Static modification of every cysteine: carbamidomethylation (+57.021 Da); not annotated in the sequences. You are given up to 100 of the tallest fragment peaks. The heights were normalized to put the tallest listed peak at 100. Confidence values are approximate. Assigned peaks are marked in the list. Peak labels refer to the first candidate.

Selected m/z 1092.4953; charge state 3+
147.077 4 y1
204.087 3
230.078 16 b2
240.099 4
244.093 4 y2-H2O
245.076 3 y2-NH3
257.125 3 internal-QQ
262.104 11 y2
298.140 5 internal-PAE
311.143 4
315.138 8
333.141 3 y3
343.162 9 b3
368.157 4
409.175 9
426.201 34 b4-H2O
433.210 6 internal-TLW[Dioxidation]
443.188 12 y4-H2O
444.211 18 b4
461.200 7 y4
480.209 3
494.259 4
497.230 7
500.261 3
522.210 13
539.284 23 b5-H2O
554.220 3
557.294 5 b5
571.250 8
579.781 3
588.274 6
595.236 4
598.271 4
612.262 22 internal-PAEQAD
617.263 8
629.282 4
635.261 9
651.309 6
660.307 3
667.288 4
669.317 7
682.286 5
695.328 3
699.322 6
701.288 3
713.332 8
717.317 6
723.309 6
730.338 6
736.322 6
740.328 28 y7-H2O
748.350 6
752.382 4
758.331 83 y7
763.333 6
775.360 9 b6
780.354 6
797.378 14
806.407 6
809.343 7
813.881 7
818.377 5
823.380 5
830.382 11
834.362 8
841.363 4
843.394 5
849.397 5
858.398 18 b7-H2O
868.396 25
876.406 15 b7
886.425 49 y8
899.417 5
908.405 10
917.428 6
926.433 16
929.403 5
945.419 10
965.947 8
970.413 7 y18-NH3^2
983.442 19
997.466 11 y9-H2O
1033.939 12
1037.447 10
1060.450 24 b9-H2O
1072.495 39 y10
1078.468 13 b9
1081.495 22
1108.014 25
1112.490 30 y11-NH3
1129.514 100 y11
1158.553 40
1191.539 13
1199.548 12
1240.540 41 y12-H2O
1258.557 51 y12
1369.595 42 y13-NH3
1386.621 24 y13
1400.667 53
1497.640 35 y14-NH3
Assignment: DNLTLW[Dioxidation]TSDLQADQQQQEGGEKPAEQADQ (0.90)
Molecular formula: C134H207N39O57
Precursor mass error: +4.4 ppm
Cleavages seen: 17 of 28
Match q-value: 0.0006
Species: Toxoplasma gondii
Order not fixed by the main ion series: D1-N2, S8-D9, L10-Q16, G20-E21, P23-E25

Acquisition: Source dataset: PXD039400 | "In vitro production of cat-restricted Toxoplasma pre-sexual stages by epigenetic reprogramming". Species listed for the study: Homo sapiens and Toxoplasma gondii RH. Recorded for this sample: strain: RH AP2XII-1 mAID / AP2XI-2 mAID; material: infected human foreskin fibroblast cells; genotype: AP2XII-1 and AP2XI-2 conditional double knockdown (auxin-inducible degron); treatment: indole-3-acetic acid (AP2 depletion); time: 48 h; medium: DMEM with 10% fetal bovine serum. Proteins were proteolysed with trypsin. Measurements were performed with Q Exactive HF as the instrument.